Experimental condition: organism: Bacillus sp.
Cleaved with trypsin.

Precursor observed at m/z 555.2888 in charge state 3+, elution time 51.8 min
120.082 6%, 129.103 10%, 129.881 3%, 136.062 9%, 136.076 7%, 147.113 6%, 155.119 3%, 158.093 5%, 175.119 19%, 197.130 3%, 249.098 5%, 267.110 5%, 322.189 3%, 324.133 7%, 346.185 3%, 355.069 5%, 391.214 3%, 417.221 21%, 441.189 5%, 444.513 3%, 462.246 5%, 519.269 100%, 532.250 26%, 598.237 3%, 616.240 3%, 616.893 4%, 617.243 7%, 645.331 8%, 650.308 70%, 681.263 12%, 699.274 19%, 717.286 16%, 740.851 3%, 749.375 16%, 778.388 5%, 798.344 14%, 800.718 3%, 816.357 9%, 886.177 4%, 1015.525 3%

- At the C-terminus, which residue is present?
  The residue is arginine (R).

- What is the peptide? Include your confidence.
  NNGLHIELQIDANGR [99%]

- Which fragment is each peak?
  158.093 is y1-17, 175.119 is y1, 346.185 is y3, 417.221 is y4, 532.250 is y5, 645.331 is y6, 778.388 is b7, 1015.525 is y9

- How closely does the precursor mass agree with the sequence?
  Calculated m/z: 555.2885; error: +0.5 ppm.

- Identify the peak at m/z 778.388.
  m/z 778.388 corresponds to b7, i.e. the first 7 residues (NNGLHIE), charge 1+.

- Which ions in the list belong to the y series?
  y1, y3, y4, y5, y6 and y9.